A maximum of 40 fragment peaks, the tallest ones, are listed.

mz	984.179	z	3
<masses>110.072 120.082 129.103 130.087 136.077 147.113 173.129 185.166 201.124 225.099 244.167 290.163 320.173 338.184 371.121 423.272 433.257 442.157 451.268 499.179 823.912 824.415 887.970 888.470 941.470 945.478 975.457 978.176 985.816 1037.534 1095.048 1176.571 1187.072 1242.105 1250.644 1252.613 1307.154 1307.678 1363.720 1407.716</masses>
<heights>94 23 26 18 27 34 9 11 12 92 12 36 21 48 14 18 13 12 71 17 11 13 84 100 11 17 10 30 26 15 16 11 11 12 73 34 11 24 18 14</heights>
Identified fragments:
Imm-H 110.07
y1-18 129.10
y1-17 130.09
y1 147.11
y2-17 201.12
b2 225.10
b3-18 320.17
b3 338.18
a4 423.27
b4-18 433.26
b4 451.27
y15^2 887.97
y15^2 13C 888.47
y16^2 945.48
precursor-18^3 978.18
y18^2 1037.53
y19^2 1095.05
b11 1176.57
y22-17^2 1242.11
y22^2 1250.64
y23^2 1307.15
y24^2 1363.72
Best candidate: HSLLPVDDAIN(+0.98)GLSEEQRQLRQTMAK, 85%
PTMs: deamidation on N11; Elemental formula: C124H208N38O43S; Monoisotopic mass: 2949.4978 Da; Matched intensity: 73%; From protein: Isovaleryl-CoA dehydrogenase, mitochondrial (IVD, P26440); Location: 33-58; Species: Homo sapiens

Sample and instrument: Taxon: Homo sapiens. Experimental condition: method: Q Exactive, LC-MS/MS. These are HCD spectra.